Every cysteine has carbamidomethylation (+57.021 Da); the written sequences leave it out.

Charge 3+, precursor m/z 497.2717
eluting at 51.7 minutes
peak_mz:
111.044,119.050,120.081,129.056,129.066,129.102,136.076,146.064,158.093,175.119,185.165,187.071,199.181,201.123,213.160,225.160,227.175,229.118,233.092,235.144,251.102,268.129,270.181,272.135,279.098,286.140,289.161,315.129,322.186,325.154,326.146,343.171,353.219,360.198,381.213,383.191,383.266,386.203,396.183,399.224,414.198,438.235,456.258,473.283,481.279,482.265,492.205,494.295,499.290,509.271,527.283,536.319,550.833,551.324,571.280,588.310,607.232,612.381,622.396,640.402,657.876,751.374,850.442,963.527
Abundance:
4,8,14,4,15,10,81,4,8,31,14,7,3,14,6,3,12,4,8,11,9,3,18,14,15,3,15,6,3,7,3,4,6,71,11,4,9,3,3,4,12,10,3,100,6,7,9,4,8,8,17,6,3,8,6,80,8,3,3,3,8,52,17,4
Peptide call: GAQ[+0.9840]GVILVYDIANR
Certainty: 0.99
Elemental formula: C66H108N18O21 | Intensity explained: 80% | Precursor neutral mass: 1488.793 Da | Order not shown by the fragments: G1-A2, Q3-G4
Marked peaks:
y4	473.283
imm Y	136.076
y5	588.310
y3	360.198
y6	751.374
y1	175.119
GVI internal	270.181
y7	850.442
b6	527.283
YD internal	279.098
y2	289.161
b2	129.066
VI-CO internal	185.165
y2-NH3	272.135
DI-CO internal	201.123
IL internal	227.175
b5	414.198
YD-CO internal	251.102
GVIL internal	383.266
a6	499.290
y1-NH3	158.093
b6-H2O	509.271
y8++	482.265
Q[+0.9840]G internal	187.071
VI internal	213.160
b4	315.129
y5-NH3	571.280
y3-NH3	343.171
Q[+0.9840]GVI internal	399.224
DI internal	229.118
y8	963.527
IL-CO internal	199.181
a5	386.203
Q[+0.9840]GV internal	286.140
b5-H2O	396.183
y4-NH3	456.258

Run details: The sample under study is from Homo sapiens. enzyme=trypsin. The spectra were recorded with HCD fragmentation.